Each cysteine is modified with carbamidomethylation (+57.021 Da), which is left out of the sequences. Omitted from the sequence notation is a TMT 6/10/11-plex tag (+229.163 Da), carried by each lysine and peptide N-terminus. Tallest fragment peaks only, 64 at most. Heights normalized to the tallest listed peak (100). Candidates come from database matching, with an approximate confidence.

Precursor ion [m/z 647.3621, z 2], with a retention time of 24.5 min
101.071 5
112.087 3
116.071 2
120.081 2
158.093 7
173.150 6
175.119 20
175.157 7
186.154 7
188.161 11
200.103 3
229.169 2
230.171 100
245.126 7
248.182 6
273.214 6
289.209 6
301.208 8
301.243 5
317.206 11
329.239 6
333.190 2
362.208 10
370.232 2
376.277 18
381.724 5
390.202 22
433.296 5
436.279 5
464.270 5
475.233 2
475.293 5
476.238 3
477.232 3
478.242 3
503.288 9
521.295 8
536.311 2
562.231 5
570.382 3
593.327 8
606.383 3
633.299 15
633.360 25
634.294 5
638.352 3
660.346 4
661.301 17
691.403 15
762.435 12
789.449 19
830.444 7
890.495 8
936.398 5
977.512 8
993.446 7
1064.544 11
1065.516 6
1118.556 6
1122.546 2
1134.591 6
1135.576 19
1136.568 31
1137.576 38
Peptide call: SFGLGAQAASR [0.99]
Modifications: only the fixed ones
Monoisotopic mass: 1292.7040 Da
Precursor mass error: +4.4 ppm
Matched intensity: 40%
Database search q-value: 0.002
Source protein: Collagen alpha-3(VI) chain (COL6A3, P12111)
Position in protein: 376-386
Neutral mass: 1292.710 Da
Peptide ends: one end was not made by the enzyme
Order not shown by the fragments: A9-S10
Explained peaks: imm Q (101.071) | imm R-NH3 (112.087) | imm F (120.081) | y1-NH3 (158.093) | y1 (175.119) | whole tag (230.171) | y2-NH3 (245.126) | a1 (289.209) | b1 (317.206) | y3 (333.190) | a2 (436.279) | b2 (464.270) | b3-H2O (503.288) | b3 (521.295) | parent-H2O++ (638.352) | y7 (660.346) | b5 (691.403) | b6 (762.435) | y9 (830.444) | b7 (890.495) | y10 (977.512)

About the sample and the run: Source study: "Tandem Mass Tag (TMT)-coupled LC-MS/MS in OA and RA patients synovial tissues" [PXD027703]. The sample was sourced from Homo sapiens. Conditions of this sample: run type: fraction series; material: synovial tissue; mixed groups: rheumatoid arthritis pools and osteoarthritis pools; extract: high pH reversed-phase peptide fraction. The peptides come from proteins digested with trypsin. Recorded with HCD fragmentation (instrument: Q Exactive).